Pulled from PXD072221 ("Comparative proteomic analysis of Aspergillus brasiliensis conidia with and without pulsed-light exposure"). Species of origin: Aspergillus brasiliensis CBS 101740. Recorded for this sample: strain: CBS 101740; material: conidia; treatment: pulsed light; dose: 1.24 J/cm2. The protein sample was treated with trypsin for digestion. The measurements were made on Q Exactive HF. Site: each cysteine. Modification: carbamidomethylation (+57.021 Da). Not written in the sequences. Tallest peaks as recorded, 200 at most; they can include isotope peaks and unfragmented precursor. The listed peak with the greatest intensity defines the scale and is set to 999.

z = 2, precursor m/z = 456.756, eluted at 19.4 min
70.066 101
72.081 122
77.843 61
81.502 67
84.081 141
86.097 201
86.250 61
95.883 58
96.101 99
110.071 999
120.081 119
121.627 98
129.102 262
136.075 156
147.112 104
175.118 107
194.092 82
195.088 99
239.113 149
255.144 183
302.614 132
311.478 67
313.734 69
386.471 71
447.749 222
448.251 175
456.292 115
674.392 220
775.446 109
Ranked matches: {"HTFALAPR": "90%"}
Calculated mass: 911.4977 Da
Bond coverage: 3 of 7
Protein match: Eukaryotic translation initiation factor 2A (ASPBRDRAFT_191577, A0A1L9V321)
Organism: Aspergillus brasiliensis
Measured neutral mass: 911.497 Da
What each peak is: imm. P = 70.066, imm. L/I = 86.097, imm. H = 110.071, imm. F = 120.081, y1 = 175.118, b2 = 239.113, y2-NH3 = 255.144, p-H2O 2+ = 447.749, p-H2O 2+ isotope = 448.251, y6 = 674.392, y7 = 775.446